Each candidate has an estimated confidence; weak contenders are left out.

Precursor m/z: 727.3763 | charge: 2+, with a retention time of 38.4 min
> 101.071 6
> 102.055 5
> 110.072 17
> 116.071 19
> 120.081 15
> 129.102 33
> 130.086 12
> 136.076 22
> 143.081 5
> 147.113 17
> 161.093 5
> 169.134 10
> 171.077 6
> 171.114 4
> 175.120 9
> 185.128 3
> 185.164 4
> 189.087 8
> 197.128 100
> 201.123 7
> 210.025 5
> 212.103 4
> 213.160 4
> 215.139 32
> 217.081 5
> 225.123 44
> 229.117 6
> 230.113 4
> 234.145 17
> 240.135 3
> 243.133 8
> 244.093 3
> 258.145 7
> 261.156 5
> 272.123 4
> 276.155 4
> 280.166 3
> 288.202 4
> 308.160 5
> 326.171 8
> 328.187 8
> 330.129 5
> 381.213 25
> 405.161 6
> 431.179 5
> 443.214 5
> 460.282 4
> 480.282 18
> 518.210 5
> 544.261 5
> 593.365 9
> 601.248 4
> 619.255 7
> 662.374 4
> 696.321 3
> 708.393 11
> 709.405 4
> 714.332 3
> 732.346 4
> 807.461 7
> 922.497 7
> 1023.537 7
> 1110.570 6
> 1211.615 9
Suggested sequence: [+42.0106]-TVTSTDVDIVFSK - 99%
PTMs: acetylation on the N-terminus
Elemental formula: C64H104N14O24
Theoretical neutral mass: 1452.7348 Da
Precursor error: +2.2 ppm
Share of listed intensity explained: 58%
Bonds covered: 11 of 12
Organism: Homo sapiens
Residues whose order the peaks leave open: T1-V2
What each peak is:
y1 147.11
y2 234.15
y3 381.21
y4 480.28
y5 593.37
y6 708.39
y7 807.46
y8 922.50
y9 1023.54
y10 1110.57
y11 1211.62
b2 243.13
y1-H2O 129.10
y1-NH3 130.09
b2-H2O 225.12
b3-H2O 326.17
a1 116.07
a2 215.14
internal TS-CO 161.09
internal TS-H2O 171.08
internal IV-CO 185.16
internal TS 189.09
internal VT 201.12
internal IV 213.16
internal TD 217.08
internal DI 229.12
internal VDI 328.19
internal DVD 330.13
internal TSTD 405.16
internal TDVD 431.18
internal DVDI 443.21
immonium F 120.08

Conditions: The biological source of the sample is Homo sapiens. Sample conditions: material: ejaculated spermatozoa. Digestion protease: trypsin. The fragmentation method was HCD.